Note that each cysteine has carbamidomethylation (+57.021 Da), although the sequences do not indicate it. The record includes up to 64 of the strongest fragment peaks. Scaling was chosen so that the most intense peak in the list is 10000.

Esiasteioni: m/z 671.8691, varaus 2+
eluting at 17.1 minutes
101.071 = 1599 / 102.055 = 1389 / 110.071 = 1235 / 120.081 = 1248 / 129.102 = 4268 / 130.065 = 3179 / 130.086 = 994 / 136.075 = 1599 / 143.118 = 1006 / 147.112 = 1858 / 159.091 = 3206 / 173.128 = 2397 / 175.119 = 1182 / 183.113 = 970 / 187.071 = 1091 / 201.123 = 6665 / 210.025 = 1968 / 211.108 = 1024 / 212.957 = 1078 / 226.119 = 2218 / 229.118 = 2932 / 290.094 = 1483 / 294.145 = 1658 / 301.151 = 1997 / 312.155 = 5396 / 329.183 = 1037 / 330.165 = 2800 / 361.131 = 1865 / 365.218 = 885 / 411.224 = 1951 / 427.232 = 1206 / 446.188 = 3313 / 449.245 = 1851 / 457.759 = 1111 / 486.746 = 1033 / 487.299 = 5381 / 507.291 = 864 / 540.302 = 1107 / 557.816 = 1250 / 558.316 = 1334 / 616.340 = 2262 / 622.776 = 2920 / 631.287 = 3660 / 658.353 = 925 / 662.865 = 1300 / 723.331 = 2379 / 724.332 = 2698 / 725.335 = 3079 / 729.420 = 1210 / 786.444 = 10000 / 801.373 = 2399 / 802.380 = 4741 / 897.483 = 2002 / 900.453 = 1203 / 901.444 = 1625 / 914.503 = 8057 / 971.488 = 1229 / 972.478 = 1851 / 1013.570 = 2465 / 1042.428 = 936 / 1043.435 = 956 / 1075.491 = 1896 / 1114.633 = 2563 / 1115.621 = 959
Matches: {"EVTVQGLEPSRK": 0.99}
PTMs: none
Calculated monoisotopic mass: 1341.7252 Da
Precursor mass error: -1.2 ppm
Intensity explained: 52%
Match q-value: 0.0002
Protein's organism: Homo sapiens
Neutral mass: 1341.724 Da
Peak labels: 786.444 (y7), 914.503 (y8), 201.123 (a2), 312.155 (b3-H2O), 487.299 (y4), 129.102 (y1-H2O), 229.118 (b2), 330.165 (b3), 1114.633 (y10), 1013.570 (y9), 616.340 (y5), 897.483 (y8-NH3), 411.224 (b4-H2O), 147.112 (y1), 449.245 (y8-NH3^2), 101.071 (immonium Q), 102.055 (a1), 558.316 (y10^2 13C), 662.865 (p-H2O^2), 557.816 (y10^2), 729.420 (y6), 457.759 (y8^2), 329.183 (TVQ internal), 211.108 (b2-H2O), 130.086 (y1-NH3), 365.218 (y6^2), 507.291 (y9^2)

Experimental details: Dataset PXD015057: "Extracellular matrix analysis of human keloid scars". The sample derives from Homo sapiens. Sample conditions: material: dermis (de-epithelialized skin); extract: 0.5 M sodium chloride (loosely bound ECM fraction). Proteolysis: trypsin. MS instrument: Q Exactive.